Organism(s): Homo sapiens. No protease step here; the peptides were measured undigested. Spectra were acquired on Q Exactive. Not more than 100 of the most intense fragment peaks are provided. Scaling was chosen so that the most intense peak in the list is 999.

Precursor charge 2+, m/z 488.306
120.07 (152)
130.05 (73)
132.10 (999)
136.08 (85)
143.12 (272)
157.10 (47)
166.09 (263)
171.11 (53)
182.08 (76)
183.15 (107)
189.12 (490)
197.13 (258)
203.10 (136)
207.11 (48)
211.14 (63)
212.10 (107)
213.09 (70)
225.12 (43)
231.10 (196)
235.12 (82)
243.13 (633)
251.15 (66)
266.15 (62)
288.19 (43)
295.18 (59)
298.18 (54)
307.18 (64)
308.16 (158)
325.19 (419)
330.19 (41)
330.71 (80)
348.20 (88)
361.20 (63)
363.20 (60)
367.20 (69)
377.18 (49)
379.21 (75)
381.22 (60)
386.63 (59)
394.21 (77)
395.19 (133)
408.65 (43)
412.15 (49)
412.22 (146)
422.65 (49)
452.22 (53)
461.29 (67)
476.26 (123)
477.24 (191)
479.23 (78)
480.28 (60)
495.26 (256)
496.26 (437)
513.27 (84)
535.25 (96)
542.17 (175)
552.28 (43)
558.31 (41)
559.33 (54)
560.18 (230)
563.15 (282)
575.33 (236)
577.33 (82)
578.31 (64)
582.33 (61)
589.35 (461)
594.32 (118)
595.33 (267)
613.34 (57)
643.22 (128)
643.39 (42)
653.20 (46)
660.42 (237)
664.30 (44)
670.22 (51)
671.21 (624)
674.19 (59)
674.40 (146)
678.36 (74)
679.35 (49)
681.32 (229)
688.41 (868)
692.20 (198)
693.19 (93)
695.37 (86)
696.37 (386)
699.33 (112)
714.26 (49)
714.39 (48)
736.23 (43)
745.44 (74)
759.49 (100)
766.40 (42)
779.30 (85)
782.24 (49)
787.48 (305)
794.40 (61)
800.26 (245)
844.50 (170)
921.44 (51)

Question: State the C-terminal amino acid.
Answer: Leucine or isoleucine, L/I.

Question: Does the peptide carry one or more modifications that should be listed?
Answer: None.

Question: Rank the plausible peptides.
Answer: LPHLQVVGL
Match confidence: almost certain
Runners-up: none in contention

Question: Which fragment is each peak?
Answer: 132.10 y1 | 688.41 b6 | 189.12 y2 | 589.35 b5 | 787.48 b7 | 575.33 internal-PHLQV | 844.50 b8 | 674.40 internal-PHLQVV | 476.26 internal-PHLQ | 183.15 a2 | 759.49 a7 | 348.20 b3 | 379.21 internal-HLQ | 461.29 b4 | 211.14 b2 | 295.18 b5²⁺ | 171.11 y2-H2O | 288.19 y3 | 330.19 b3-H2O